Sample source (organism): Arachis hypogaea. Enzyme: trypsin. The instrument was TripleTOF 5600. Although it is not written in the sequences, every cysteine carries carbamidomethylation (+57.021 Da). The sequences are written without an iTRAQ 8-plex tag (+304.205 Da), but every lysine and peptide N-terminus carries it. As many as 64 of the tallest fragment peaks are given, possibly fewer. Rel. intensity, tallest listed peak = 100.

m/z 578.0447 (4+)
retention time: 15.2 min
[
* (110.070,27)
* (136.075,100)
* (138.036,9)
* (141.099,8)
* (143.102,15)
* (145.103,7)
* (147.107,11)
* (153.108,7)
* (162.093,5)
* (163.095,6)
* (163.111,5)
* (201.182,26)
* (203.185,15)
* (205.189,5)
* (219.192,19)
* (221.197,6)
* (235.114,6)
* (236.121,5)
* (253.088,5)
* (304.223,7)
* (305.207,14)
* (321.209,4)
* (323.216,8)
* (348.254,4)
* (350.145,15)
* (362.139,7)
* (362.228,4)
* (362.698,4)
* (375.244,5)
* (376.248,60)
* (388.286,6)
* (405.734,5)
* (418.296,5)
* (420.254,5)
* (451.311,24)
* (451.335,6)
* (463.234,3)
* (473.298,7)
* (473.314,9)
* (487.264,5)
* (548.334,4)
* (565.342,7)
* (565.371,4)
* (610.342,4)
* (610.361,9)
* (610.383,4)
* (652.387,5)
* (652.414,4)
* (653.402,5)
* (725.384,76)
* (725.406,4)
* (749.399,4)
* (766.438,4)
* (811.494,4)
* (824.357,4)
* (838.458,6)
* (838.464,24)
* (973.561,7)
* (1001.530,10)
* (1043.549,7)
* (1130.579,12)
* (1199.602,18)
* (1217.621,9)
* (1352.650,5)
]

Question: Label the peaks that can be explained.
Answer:
mz,ion
110.070,imm. H
136.075,imm. Y
348.254,a1
350.145,int PHD
376.248,b1
451.311,y1
473.298,b2
548.334,y2-17
565.371,y2
610.361,b3
652.387,y3
725.384,b4
749.399,y4-17
766.438,y4
838.464,b5
1001.530,b6
1130.579,b7
1199.602,b8-18
1217.621,b8

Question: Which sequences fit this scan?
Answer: APHDLYESYYNSNK
Certainty: 99%
Lower-ranked matches: none found

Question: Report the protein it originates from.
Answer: Endoplasmin homolog (Ahy_A07g034704, A0A445CCH7), residues 399 to 412 (shared; other genes: 1).

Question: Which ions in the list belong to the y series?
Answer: y1, y2, y3 and y4.

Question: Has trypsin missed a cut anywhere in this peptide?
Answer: Zero.

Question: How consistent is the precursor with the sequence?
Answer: m/z calculated: 578.0469. Resulting error: -3.8 ppm.